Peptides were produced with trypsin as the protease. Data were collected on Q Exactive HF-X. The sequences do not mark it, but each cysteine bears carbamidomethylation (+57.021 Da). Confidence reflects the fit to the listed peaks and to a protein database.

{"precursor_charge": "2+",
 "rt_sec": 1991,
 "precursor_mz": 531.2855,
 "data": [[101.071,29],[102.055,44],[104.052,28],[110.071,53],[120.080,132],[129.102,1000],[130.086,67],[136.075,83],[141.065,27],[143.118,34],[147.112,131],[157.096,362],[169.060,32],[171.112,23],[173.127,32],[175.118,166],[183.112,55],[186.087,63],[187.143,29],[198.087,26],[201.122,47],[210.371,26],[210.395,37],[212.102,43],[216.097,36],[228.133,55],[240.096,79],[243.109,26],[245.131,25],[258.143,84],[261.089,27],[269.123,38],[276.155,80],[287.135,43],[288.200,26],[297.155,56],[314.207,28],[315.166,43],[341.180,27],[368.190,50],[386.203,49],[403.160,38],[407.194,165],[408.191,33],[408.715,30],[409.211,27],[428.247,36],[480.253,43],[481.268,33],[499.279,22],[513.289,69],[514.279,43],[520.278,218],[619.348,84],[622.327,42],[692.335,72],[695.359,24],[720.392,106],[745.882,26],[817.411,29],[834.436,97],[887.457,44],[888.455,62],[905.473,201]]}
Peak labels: 147.112 y1 +K, 276.155 y2 +E, 407.194 y3 +M, 520.278 y4 +L, 619.348 y5 +V, 720.392 y6 +T, 834.436 y7 +N, 905.473 y8 +A, 157.096 b2 +GV, 228.133 b3 +A, 130.086 y1-NH3, 258.143 y2-H2O, 817.411 y7-NH3, 408.715 y7-H2O^2, 409.211 y7-NH3^2, 887.457 y8-H2O, 888.455 y8-NH3, 129.102 a2, 143.118 int. VA-CO, 171.112 int. VA, 173.127 int. TV-CO, 183.112 int. TV-H2O, 186.087 int. AN, 198.087 int. NT-H2O, 201.122 int. TV, 216.097 int. NT, 245.131 int. LM, 261.089 int. ME, 269.123 int. ANT-H2O, 287.135 int. ANT, 297.155 int. NTV-H2O, 314.207 int. TVL, 315.166 int. NTV, 386.203 int. VANT, 428.247 int. NTVL, 102.055 immonium E, 104.052 immonium M
Leading candidate: GVANTVLMEK
Chance of being right: 0.99
Runners-up: none
Modifications: none
Elemental formula: C45H80N12O15S
Theoretical neutral mass: 1060.5587 Da
Mass error: -2.1 ppm
Explained intensity: 73%
Bonds covered: 8 of 9
Precursor neutral mass: 1060.556 Da